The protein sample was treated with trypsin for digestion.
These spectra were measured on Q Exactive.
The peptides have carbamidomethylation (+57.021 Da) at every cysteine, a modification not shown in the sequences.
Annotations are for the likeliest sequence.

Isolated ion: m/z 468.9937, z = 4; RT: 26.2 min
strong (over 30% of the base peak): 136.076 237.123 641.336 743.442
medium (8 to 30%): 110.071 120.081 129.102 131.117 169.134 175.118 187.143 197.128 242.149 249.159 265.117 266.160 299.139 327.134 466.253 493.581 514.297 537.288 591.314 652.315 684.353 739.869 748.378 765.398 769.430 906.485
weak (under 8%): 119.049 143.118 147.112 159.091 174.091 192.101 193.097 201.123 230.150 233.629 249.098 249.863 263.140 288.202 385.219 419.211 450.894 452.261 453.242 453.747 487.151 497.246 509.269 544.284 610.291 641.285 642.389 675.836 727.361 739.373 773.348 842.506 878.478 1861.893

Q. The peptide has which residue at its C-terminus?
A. Arginine (R).

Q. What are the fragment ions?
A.
- y1, 175.118
- y5, 544.284
- y6, 641.336
- y7, 769.430
- y7++, 385.219
- y8, 906.485
- y8++, 453.747
- y10++, 591.314
- y11++, 684.353
- y12++, 748.378
- b2, 265.117
- y9-NH3++, 509.269
- y11-NH3++, 675.836
- y12-H2O++, 739.373
- y12-NH3++, 739.869
- a2, 237.123
- internal LQ, 242.149
- internal HK, 266.160
- H immonium, 110.071
- F immonium, 120.081
- Y immonium, 136.076
- W immonium, 159.091

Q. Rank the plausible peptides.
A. TYLQWFQHKPGQSPR (near certain, 99%)

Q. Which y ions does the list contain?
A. y1, y5, y6, y7, y8, y10, y11 and y12.

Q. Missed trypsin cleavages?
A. It has none.

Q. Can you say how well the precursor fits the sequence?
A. m/z (calc) = 468.9931; error = +1.4 ppm.